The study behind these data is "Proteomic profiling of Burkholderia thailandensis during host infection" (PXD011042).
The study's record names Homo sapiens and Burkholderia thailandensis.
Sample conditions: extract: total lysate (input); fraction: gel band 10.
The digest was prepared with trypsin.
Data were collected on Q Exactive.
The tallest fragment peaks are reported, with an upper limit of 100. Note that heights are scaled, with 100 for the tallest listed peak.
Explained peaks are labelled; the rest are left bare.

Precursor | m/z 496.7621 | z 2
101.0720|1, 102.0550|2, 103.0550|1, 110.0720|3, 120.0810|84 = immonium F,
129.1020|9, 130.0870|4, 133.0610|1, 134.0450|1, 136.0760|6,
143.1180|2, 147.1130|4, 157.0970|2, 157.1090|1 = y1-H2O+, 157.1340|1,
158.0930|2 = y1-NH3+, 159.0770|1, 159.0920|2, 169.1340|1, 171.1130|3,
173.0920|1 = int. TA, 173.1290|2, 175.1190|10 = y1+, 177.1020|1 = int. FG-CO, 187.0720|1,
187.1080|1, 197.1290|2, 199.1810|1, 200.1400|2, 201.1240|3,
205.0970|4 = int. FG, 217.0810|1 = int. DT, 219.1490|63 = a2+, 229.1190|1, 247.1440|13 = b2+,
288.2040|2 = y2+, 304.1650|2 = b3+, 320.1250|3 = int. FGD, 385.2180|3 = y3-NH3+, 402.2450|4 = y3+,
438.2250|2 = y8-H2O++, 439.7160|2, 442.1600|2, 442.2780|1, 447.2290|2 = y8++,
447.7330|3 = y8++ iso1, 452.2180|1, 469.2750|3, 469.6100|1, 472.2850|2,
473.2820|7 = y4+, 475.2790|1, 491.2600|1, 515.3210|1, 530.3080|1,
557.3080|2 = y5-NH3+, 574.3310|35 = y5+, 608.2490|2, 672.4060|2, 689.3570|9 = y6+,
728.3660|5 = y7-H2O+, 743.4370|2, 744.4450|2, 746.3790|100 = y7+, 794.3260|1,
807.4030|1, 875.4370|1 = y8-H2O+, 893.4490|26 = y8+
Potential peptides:
  VFGDTANLR | 99%
PTMs: none
Calculated mass: 991.5087 Da
Intensity explained: 82%
Backbone bonds with an ion: 8 of 8
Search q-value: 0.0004
Protein match: TonB-dependent siderophore receptor family protein (C7S16_7224, A0AAW9CPM4)
Measured neutral mass: 991.510 Da
Stretches of unproven order: none